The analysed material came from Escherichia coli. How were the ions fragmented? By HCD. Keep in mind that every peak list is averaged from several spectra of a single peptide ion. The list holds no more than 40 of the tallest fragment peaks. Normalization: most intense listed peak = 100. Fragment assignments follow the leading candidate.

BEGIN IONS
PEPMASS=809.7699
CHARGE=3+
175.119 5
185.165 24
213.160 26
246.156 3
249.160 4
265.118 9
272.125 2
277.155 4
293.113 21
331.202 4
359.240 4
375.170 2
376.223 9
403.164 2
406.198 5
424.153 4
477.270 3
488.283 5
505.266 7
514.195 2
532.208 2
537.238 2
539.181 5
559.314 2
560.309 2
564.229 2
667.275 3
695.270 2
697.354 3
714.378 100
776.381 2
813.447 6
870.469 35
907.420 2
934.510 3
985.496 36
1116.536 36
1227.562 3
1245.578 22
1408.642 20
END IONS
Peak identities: 714.378 (y6) | 1116.536 (y10) | 985.496 (y9) | 870.469 (y8) | 213.160 (internal VL) | 185.165 (internal VL-28) | 1245.578 (y11) | 293.113 (internal YE) | 1408.642 (y12) | 265.118 (internal YE-28) | 376.223 (internal VLY) | 505.266 (internal VLYE) | 813.447 (y7) | 406.198 (internal LYE) | 488.283 (y4) | 539.181 (internal YEMD) | 175.119 (y1) | 249.160 (internal LY-28) | 277.155 (internal LY) | 424.153 (internal YEM) | 359.240 (y3) | 1227.562 (y11-18) | 246.156 (y2) | 697.354 (y6-17) | 403.164 (internal MDGV) | 537.238 (internal LYEM) | 272.125 (internal DGV)
Likeliest peptide: VALIQPGKVLYEMDGVPEELAR
Match probability: 98%
Elemental formula: C109H179N27O33S
Monoisotopic mass: 2426.2879 Da
Cleavages seen: 11 of 21
Protein match: Large ribosomal subunit protein uL16 (rplP, P0ADY7)
Position in protein: 93-114
Species: Escherichia coli
Stretches of unproven order: V1-L10, P17-E18